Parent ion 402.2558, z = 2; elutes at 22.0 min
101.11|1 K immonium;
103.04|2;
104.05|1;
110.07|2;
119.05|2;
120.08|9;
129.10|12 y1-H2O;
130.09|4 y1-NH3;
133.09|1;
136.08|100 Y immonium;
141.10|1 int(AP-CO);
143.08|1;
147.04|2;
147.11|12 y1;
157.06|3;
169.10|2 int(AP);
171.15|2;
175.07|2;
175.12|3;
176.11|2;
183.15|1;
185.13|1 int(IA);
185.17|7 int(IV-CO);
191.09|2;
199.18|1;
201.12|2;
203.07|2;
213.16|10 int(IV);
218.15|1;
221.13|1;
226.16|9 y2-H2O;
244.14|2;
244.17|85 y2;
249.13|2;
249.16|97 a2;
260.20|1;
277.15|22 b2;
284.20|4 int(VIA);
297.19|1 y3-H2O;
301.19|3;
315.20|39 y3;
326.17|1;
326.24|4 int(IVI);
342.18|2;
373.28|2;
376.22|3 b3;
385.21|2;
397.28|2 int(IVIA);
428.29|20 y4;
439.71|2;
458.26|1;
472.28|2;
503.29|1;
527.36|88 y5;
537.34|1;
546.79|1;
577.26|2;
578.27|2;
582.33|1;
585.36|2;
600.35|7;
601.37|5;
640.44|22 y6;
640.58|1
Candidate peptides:
#1 YIVIAPK, probability 99%
Modified residues: none; Chemical formula: C40H66N8O9; Precursor mass error: +2.2 ppm; Explained intensity: 86%; Cleavages seen: 6 of 6; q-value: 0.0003; Protein: Orphan protein (Celly_2894, F0RC47); Location: 97-103; Organism: Cellulophaga lytica; Neutral mass: 802.497 Da; Residues whose order the peaks leave open: none

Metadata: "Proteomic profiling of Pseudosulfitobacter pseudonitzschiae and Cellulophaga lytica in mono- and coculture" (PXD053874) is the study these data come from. Organisms in this study: Cellulophaga lytica and Pseudosulfitobacter pseudonitzschiae. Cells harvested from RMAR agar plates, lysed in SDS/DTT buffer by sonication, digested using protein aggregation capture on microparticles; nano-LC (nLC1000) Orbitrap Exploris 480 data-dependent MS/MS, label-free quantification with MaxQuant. The sample: material: cells from agar colonies; medium: RMAR agar (1.2% agar). The digesting enzyme was trypsin. Acquisition: HCD on Orbitrap Exploris 480.